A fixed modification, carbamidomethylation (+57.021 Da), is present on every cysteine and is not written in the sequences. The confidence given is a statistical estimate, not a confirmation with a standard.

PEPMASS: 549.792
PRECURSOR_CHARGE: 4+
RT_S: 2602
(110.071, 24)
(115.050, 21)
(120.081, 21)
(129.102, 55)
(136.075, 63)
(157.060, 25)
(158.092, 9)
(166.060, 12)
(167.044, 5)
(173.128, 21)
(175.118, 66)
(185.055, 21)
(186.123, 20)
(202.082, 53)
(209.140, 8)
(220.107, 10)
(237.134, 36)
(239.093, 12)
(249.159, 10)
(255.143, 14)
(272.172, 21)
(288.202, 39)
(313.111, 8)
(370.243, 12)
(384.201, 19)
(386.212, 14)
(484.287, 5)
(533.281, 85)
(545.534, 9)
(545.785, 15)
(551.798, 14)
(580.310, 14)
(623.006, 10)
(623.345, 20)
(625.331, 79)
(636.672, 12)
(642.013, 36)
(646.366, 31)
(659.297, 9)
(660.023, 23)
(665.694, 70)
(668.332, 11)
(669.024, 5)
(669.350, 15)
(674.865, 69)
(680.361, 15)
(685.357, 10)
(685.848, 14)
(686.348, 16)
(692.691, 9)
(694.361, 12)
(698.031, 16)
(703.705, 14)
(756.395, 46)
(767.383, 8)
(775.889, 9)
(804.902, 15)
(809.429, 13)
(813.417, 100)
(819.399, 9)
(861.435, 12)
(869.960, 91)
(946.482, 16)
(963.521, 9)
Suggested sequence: SNAGKINYVFRHYIFNPR
Estimated confidence: 99%
Alternatives: none found
PTMs: none
Elemental formula: C102H150N30O25
Calculated mass: 2195.1388 Da
Bonds covered: 17 of 17
Taxon: Homo sapiens
Neutral mass: 2195.139 Da
Stretches of unproven order: none
Ion assignments:
- 110.071: Imm-H
- 120.081: Imm-F
- 136.075: Imm-Y
- 158.092: y1-NH3
- 175.118: y1
- 185.055: b2-NH3
- 186.123: internal GK
- 202.082: b2
- 255.143: y2-NH3
- 272.172: y2
- 313.111: b4-NH3
- 370.243: internal AGKI
- 386.212: y3
- 533.281: y4
- 545.534: precursor-NH3++++
- 545.785: precursor-NH3++++ isotope
- 551.798: y8++
- 580.310: y13+++
- 623.006: y14+++
- 623.345: y14+++ isotope
- 625.331: y9++
- 642.013: y15+++
- 646.366: y5
- 665.694: y16+++
- 668.332: b7-NH3
- 674.865: y10++
- 685.357: b7
- 685.848: b12-NH3++
- 686.348: b12-NH3++ isotope
- 694.361: b12++
- 703.705: y17+++
- 756.395: y11++
- 767.383: b13-NH3++
- 775.889: b13++
- 804.902: y12-NH3++
- 809.429: y6
- 813.417: y12++
- 869.960: y13++
- 946.482: y7

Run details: Organism of origin: Homo sapiens. Digestion: trypsin. Precursors were fragmented using HCD.